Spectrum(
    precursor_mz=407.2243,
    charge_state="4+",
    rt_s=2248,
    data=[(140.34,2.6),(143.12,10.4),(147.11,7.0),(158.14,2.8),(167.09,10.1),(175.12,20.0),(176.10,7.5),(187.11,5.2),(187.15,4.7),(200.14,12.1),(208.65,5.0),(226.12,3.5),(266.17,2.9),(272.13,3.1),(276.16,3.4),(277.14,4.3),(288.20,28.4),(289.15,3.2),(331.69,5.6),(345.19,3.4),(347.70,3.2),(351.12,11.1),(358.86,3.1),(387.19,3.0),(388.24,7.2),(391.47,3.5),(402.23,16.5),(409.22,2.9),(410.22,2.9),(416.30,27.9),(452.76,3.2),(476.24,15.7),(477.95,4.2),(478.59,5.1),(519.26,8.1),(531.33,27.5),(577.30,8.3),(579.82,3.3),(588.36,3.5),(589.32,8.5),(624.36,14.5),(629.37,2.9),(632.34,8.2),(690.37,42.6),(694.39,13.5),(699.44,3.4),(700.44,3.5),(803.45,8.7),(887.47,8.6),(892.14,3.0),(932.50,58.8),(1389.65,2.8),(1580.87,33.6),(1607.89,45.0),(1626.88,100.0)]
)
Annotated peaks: b7+ = 932.50 | b5+ = 690.37 | y2+ = 288.20 | y3+ = 416.30 | y4+ = 531.33 | y1+ = 175.12 | b6++ = 402.23 | y5+ = 694.39 | y3-NH3++ = 200.14 | a1+ = 167.09 | b6+ = 803.45 | b4+ = 577.30 | b2++ = 176.10 | y3++ = 208.65 | y5++ = 347.70 | b4++ = 289.15 | y4++ = 266.17
Candidate peptides:
1. [+57.0215]-HRPELIEYDKLR	about even, 55%
2. H[+57.0215]RPELIEYDKLR	less likely, 10%
3. other	less likely, 35%
Measured neutral mass: 1624.868 Da

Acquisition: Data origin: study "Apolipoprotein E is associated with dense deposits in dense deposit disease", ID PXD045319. This sample is of Homo sapiens origin. Sample conditions: material: laser-microdissected glomeruli (FFPE kidney biopsy); clinical group: C3 glomerulonephritis. enzyme=trypsin.